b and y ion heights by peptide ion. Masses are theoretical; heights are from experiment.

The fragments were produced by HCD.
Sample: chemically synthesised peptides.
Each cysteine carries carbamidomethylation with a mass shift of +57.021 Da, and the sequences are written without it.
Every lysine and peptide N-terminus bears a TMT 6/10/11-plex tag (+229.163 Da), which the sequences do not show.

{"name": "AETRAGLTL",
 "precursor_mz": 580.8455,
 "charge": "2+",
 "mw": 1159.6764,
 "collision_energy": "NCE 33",
 "msms": [[132.102, 14, "y1"], [233.150, 100, "y2"], [301.207, 34, "b1"], [344.203, 48, "b4^2+"], [366.224, 3, "y7^2+"], [379.722, 12, "b5^2+"], [408.232, 14, "b6^2+"], [430.250, 89, "b2"], [464.774, 33, "b7^2+"], [474.292, 7, "y5"], [515.298, 77, "b8^2+"], [531.298, 11, "b3"], [630.393, 4, "y6"], [687.399, 5, "b4"], [731.441, 76, "y7"], [860.484, 21, "y8"], [928.541, 3, "b7"]]}

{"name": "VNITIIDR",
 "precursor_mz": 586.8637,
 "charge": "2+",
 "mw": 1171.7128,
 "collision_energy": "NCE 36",
 "msms": [[175.119, 100, "y1"], [329.239, 9, "b1"], [403.230, 4, "y3"], [443.282, 19, "b2"], [556.366, 14, "b3"], [617.362, 9, "y5"], [657.413, 38, "b4"], [730.446, 5, "y6"], [770.497, 24, "b5"], [844.489, 23, "y7"], [883.581, 7, "b6"], [998.608, 31, "b7"]]}

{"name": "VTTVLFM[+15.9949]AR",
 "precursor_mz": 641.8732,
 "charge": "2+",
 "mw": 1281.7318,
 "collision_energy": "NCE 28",
 "msms": [[175.119, 45, "y1"], [246.156, 10, "y2"], [329.239, 100, "b1"], [430.286, 24, "b2"], [531.334, 16, "b3"], [540.260, 6, "y4"], [630.402, 47, "b4"], [653.344, 11, "y5"], [743.486, 54, "b5"], [752.412, 5, "y6"], [853.460, 10, "y7"], [954.508, 28, "y8"], [1037.590, 9, "b7"], [1108.627, 7, "b8"]]}

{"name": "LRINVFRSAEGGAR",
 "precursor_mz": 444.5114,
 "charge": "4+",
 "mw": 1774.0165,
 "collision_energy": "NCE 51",
 "msms": [[152.092, 2, "y3^2+"], [175.119, 100, "y1"], [245.124, 3, "y5^2+"], [246.156, 11, "y2"], [250.181, 20, "b2^2+"], [303.178, 15, "y3"], [306.723, 3, "b3^2+"], [343.254, 45, "b1"], [360.199, 85, "y4"], [363.745, 45, "b4^2+"], [376.912, 5, "b7^3+"], [402.210, 12, "y8^2+"], [405.922, 1, "b8^3+"], [413.279, 13, "b5^2+"], [475.744, 7, "y9^2+"], [486.813, 9, "b6^2+"], [489.242, 20, "y5"], [491.623, 2, "b11^3+"], [499.355, 3, "b2"], [525.278, 3, "y10^2+"], [560.279, 13, "y6"], [582.299, 2, "y11^2+"], [612.439, 1, "b3"], [638.841, 2, "y12^2+"], [647.311, 22, "y7"], [726.482, 7, "b4"], [825.551, 3, "b5"], [972.619, 2, "b6"]]}

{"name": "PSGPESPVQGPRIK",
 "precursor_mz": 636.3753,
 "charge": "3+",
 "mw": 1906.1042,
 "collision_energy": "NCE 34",
 "msms": [[371.760, 10, "y4^2+"], [376.276, 51, "y1"], [400.271, 12, "y5^2+"], [414.255, 34, "b2"], [464.301, 9, "y6^2+"], [471.276, 34, "b3"], [489.360, 25, "y2"], [562.361, 19, "y8^2+"], [605.877, 100, "y9^2+"], [670.398, 4, "y10^2+"], [697.372, 50, "b5"], [709.883, 15, "b12^2+"], [718.925, 41, "y11^2+"], [742.514, 5, "y4"], [747.435, 58, "y12^2+"], [784.404, 49, "b6"], [790.952, 36, "y13^2+"], [799.535, 9, "y5"], [927.594, 4, "y6"], [980.525, 16, "b8"], [1108.584, 8, "b9"], [1123.715, 10, "y8"], [1165.605, 4, "b10"]]}

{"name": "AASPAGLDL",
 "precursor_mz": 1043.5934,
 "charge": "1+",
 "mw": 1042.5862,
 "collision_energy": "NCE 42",
 "msms": [[132.102, 1, "y1"], [247.129, 8, "y2"], [301.207, 100, "b1"], [372.244, 87, "b2"], [459.276, 53, "b3"], [556.329, 3, "b4"], [585.324, 2, "y6"], [627.366, 12, "b5"], [684.388, 11, "b6"], [797.472, 1, "b7"], [912.499, 2, "b8"]]}